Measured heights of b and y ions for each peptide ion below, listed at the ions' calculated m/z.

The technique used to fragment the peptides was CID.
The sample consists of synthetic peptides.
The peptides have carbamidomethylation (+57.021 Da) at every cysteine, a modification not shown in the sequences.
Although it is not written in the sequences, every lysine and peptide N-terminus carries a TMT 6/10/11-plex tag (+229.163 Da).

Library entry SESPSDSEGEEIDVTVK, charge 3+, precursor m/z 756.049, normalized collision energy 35
• mass = 376.276, RelativeIntensity = 1000, ion = y1
• mass = 576.392, RelativeIntensity = 650, ion = y3
• mass = 475.344, RelativeIntensity = 575, ion = y2
• mass = 790.487, RelativeIntensity = 350, ion = y5
• mass = 533.277, RelativeIntensity = 150, ion = b3
• mass = 675.460, RelativeIntensity = 150, ion = y4
• mass = 1048.463, RelativeIntensity = 150, ion = b8
• mass = 452.289, RelativeIntensity = 125, ion = y6²⁺
• mass = 717.362, RelativeIntensity = 100, ion = b5
• mass = 832.389, RelativeIntensity = 100, ion = b6
• mass = 1234.527, RelativeIntensity = 100, ion = b10
• mass = 903.571, RelativeIntensity = 75, ion = y6
• mass = 1363.570, RelativeIntensity = 75, ion = b11
• mass = 446.245, RelativeIntensity = 50, ion = b2
• mass = 516.811, RelativeIntensity = 25, ion = y7²⁺
• mass = 674.364, RelativeIntensity = 25, ion = y10²⁺
• mass = 919.421, RelativeIntensity = 25, ion = b7
• mass = 1591.681, RelativeIntensity = 25, ion = b13

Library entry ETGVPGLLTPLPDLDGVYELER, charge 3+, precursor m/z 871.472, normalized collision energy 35
• mass = 758.388, RelativeIntensity = 1000, ion = y13²⁺
• mass = 616.350, RelativeIntensity = 370, ion = b4
• mass = 653.320, RelativeIntensity = 360, ion = y11²⁺
• mass = 1097.640, RelativeIntensity = 360, ion = b9
• mass = 808.912, RelativeIntensity = 310, ion = y14²⁺
• mass = 1305.632, RelativeIntensity = 260, ion = y11
• mass = 1307.777, RelativeIntensity = 210, ion = b11
• mass = 1515.769, RelativeIntensity = 200, ion = y13
• mass = 996.593, RelativeIntensity = 170, ion = b8
• mass = 770.425, RelativeIntensity = 140, ion = b6
• mass = 709.352, RelativeIntensity = 130, ion = y5
• mass = 883.509, RelativeIntensity = 100, ion = b7
• mass = 980.468, RelativeIntensity = 100, ion = y8
• mass = 999.033, RelativeIntensity = 100, ion = y18²⁺
• mass = 709.862, RelativeIntensity = 80, ion = y12²⁺
• mass = 713.403, RelativeIntensity = 80, ion = b5
• mass = 1418.716, RelativeIntensity = 60, ion = y12
• mass = 517.282, RelativeIntensity = 40, ion = b3
• mass = 1048.567, RelativeIntensity = 40, ion = y19²⁺
• mass = 359.213, RelativeIntensity = 30, ion = b1
• mass = 546.288, RelativeIntensity = 30, ion = y4
• mass = 547.280, RelativeIntensity = 30, ion = y9²⁺
• mass = 604.793, RelativeIntensity = 30, ion = y10²⁺
• mass = 865.441, RelativeIntensity = 30, ion = y7
• mass = 1093.552, RelativeIntensity = 30, ion = y9
• mass = 417.246, RelativeIntensity = 20, ion = y3
• mass = 490.738, RelativeIntensity = 20, ion = y8²⁺
• mass = 1616.817, RelativeIntensity = 20, ion = y14
• mass = 433.224, RelativeIntensity = 10, ion = y7²⁺
• mass = 460.260, RelativeIntensity = 10, ion = b2
• mass = 1077.078, RelativeIntensity = 10, ion = y20²⁺
• mass = 1127.602, RelativeIntensity = 10, ion = y21²⁺
• mass = 1208.579, RelativeIntensity = 10, ion = y10

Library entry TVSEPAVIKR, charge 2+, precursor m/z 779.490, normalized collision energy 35
• mass = 912.619, RelativeIntensity = 1000, ion = y6
• mass = 646.361, RelativeIntensity = 600, ion = b4
• mass = 1128.694, RelativeIntensity = 340, ion = y8
• mass = 913.519, RelativeIntensity = 320, ion = b7
• mass = 692.434, RelativeIntensity = 230, ion = b9²⁺
• mass = 1227.762, RelativeIntensity = 210, ion = y9
• mass = 430.286, RelativeIntensity = 170, ion = b2
• mass = 331.218, RelativeIntensity = 160, ion = b1
• mass = 517.318, RelativeIntensity = 160, ion = b3
• mass = 1383.861, RelativeIntensity = 150, ion = b9
• mass = 456.813, RelativeIntensity = 140, ion = y6²⁺
• mass = 1041.662, RelativeIntensity = 110, ion = y7
• mass = 645.461, RelativeIntensity = 90, ion = y3
• mass = 743.414, RelativeIntensity = 70, ion = b5
• mass = 532.377, RelativeIntensity = 60, ion = y2
• mass = 614.385, RelativeIntensity = 60, ion = y9²⁺
• mass = 744.529, RelativeIntensity = 60, ion = y4
• mass = 814.451, RelativeIntensity = 60, ion = b6
• mass = 1026.603, RelativeIntensity = 50, ion = b8
• mass = 815.566, RelativeIntensity = 40, ion = y5
• mass = 564.851, RelativeIntensity = 30, ion = y8²⁺
• mass = 521.335, RelativeIntensity = 10, ion = y7²⁺